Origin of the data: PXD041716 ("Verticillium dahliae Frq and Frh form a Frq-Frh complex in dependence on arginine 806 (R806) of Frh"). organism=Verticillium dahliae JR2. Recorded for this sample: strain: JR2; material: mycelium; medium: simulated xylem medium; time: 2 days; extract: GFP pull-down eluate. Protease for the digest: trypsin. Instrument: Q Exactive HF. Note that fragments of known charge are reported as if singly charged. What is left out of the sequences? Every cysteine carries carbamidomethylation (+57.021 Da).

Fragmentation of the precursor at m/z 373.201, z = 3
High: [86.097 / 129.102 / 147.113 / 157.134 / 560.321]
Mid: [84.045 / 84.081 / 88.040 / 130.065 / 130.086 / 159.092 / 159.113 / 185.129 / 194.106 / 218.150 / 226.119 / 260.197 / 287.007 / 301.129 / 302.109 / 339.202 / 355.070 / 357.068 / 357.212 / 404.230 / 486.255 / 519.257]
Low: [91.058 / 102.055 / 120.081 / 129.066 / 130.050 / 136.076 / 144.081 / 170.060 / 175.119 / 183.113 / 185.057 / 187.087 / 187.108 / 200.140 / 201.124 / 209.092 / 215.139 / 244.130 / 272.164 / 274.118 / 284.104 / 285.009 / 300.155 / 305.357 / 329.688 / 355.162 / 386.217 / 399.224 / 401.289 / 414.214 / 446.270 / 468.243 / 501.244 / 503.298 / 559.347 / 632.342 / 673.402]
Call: DKLELDWAK
ID confidence: confident
Modifications: none
Protein's organism: Verticillium dahliae
Assigned peaks: 86.097 -> Imm-L/I, 129.102 -> y1-H2O, 147.113 -> y1, 218.150 -> y2, 159.092 -> Imm-W, 519.257 -> y4, 84.081 -> Imm-K-NH3, 404.230 -> y3, 486.255 -> b4, 88.040 -> a1, 130.086 -> y1-NH3, 339.202 -> b3-H2O, 226.119 -> b2-H2O, 357.212 -> b3, 194.106 -> y3-NH3^2, 84.045 -> Imm-E-H2O, 244.130 -> b2, 468.243 -> b4-H2O, 201.124 -> y2-NH3, 102.055 -> Imm-E, 632.342 -> y5, 386.217 -> y3-H2O, 501.244 -> y4-H2O, 200.140 -> y2-H2O